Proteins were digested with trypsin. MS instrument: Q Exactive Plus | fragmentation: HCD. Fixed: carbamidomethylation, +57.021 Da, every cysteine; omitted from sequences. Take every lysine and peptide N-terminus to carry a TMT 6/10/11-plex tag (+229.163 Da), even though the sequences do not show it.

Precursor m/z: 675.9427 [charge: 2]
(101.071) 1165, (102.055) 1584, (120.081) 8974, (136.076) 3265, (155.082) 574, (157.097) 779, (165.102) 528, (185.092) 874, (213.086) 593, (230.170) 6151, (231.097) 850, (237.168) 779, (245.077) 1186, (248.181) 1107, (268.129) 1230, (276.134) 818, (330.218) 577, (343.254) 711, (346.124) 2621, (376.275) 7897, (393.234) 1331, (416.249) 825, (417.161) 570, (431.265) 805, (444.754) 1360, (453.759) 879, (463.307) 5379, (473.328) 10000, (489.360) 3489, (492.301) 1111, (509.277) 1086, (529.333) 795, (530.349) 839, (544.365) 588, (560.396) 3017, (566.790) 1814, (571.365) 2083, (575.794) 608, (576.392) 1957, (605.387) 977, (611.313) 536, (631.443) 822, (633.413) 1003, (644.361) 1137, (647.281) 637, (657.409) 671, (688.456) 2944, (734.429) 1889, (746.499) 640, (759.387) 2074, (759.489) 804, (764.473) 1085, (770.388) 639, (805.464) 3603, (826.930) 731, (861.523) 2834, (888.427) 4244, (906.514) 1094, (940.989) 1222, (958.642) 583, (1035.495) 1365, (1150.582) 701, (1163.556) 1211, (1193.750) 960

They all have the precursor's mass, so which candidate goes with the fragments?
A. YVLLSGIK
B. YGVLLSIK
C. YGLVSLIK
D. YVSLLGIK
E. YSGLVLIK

The answer is A.

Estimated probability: 98%
Peak labels:
376.275	y1
489.360	y2
633.413	y4
746.499	y5
958.642	y7
393.234	b1
492.301	b2
605.387	b3
136.076	imm Y
230.170	intact tag